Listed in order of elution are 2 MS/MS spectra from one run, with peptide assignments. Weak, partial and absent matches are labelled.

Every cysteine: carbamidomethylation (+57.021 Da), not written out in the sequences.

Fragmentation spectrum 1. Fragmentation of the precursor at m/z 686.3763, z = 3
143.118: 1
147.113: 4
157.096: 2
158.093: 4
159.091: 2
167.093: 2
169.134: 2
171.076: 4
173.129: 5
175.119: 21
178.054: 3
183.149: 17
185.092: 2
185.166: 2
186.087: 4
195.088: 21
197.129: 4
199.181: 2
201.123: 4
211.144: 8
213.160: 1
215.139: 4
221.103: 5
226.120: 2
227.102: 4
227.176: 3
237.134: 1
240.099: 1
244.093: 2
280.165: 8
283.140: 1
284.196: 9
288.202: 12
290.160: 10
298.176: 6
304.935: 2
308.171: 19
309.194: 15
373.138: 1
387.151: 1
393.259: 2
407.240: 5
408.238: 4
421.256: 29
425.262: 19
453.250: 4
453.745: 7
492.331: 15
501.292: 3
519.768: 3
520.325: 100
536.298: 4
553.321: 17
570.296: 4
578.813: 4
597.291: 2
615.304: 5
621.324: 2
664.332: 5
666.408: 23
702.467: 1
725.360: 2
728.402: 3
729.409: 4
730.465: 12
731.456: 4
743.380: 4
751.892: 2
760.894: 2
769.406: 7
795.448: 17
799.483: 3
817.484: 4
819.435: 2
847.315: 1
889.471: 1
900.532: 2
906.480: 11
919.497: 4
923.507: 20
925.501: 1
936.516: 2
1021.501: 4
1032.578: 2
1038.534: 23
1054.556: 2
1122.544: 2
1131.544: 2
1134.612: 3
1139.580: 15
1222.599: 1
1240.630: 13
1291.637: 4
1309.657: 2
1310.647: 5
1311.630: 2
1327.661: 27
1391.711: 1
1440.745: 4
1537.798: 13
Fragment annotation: 175.119 [y1], 288.202 [y2], 425.262 [y3], 553.321 [y4], 666.408 [y5], 795.448 [y6], 923.507 [y7], 1038.534 [y8], 519.768 [y8^2+], 1139.580 [y9], 570.296 [y9^2+], 1240.630 [y10], 1327.661 [y11], 664.332 [y11^2+], 1440.745 [y12], 1537.798 [y13], 769.406 [y13^2+], 195.088 [b2], 308.171 [b3], 421.256 [b4], 520.325 [b5], 309.194 [b6^2+], 730.465 [b7], 817.484 [b8], 1134.612 [b11], 1391.711 [b13], 158.093 [y1-NH3], 408.238 [y3-NH3], 536.298 [y4-NH3], 906.480 [y7-NH3], 453.250 [y7-H2O^2+], 453.745 [y7-NH3^2+], 1021.501 [y8-NH3], 1122.544 [y9-NH3], 1309.657 [y11-H2O], 1310.647 [y11-NH3], 760.894 [y13-NH3^2+], 290.160 [b3-H2O], 799.483 [b8-H2O], 900.532 [b9-H2O], 501.292 [b10-H2O^2+], 167.093 [a2], 393.259 [a4], 492.331 [a5], 702.467 [a7], 169.134 [int VP-CO], 173.129 [int IS-CO], 183.149 [int PI-CO], 185.166 [int LV-CO], 197.129 [int VP], 199.181 [int LL-CO], 201.123 [int IS], 211.144 [int PI], 213.160 [int LV], 227.176 [int LL], 244.093 [int DQ], 280.165 [int PIS-H2O], 284.196 [int GLL], 298.176 [int PIS], 373.138 [int DQE]
Potential peptides: {"HGLLVPISTTDQELQHIR": 0.99}

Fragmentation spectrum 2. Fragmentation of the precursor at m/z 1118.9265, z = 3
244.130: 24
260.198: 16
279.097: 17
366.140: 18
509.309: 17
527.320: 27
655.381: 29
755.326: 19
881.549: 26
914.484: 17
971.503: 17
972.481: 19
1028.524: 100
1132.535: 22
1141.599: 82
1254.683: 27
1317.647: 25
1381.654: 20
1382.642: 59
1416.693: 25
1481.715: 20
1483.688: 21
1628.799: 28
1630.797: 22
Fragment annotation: 260.198 [y2], 914.484 [y8], 971.503 [y9], 1028.524 [y10], 1141.599 [y11], 1254.683 [y12], 1628.799 [y15], 527.320 [b5], 655.381 [b6], 881.549 [b8], 509.309 [b5-H2O], 244.130 [int DK]
Potential peptides: {"VADKIQLIENM[Oxidation]LDKVNEMIIGGGMAFTFLK": 0.75, "VADKIQLIENMLDKVNEM[Oxidation]IIGGGMAFTFLK": 0.15}
Same sequence; the site is what is uncertain.

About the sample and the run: Taxon: Dreissena polymorpha. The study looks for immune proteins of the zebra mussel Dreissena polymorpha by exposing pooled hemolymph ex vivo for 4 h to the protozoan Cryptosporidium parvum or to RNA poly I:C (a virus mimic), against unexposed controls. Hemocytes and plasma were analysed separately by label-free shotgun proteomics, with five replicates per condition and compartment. The proteins were cleaved with trypsin. The spectra were recorded on Q Exactive HF.